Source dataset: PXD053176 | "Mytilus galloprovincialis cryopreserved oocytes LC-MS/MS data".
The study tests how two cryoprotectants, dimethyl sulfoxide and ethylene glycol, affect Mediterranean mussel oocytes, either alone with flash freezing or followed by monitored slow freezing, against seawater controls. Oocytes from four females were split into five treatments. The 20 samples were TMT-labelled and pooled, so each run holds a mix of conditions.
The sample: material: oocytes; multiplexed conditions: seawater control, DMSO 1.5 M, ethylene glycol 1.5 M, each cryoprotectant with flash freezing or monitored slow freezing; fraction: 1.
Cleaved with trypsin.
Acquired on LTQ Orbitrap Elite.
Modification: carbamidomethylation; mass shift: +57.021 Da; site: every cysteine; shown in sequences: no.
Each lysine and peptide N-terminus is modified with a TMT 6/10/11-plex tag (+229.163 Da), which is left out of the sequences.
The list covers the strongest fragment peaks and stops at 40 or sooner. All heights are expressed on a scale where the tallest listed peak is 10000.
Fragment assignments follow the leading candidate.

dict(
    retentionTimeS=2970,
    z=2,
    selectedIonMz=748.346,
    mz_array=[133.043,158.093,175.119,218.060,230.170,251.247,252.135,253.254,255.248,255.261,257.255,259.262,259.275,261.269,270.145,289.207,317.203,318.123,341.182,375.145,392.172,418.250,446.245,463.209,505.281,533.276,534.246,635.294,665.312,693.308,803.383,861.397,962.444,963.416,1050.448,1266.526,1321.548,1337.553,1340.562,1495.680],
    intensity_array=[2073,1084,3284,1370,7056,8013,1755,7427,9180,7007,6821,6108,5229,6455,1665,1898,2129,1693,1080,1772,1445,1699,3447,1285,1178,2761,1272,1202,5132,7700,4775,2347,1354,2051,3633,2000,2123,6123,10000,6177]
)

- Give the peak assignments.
  133.043  imm(C(cam))
158.093  y1-NH3
175.119  y1
230.170  whole tag
252.135  PAT-H2O internal
270.145  PAT internal
289.207  a1
317.203  b1
318.123  y2-NH3
341.182  PATA internal
375.145  y3-NH3
392.172  y3
418.250  a2
446.245  b2
463.209  y4
505.281  a3
533.276  b3
534.246  y5
635.294  y6
665.312  a4
693.308  b4
803.383  y8
861.397  b6
962.444  b7
963.416  y9
1050.448  y10
1495.680  p

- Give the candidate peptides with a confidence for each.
  SESCPATAAGCR
Conf.: 0.99

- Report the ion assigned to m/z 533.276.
  At m/z 533.276: b3, corresponding to the first 3 residues (SES), charge 1+.

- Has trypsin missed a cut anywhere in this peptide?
  Missed sites: 0.

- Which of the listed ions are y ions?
  y1, y3, y4, y5, y6, y8, y9 and y10.

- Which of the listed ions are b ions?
  b1, b2, b3, b4, b6 and b7.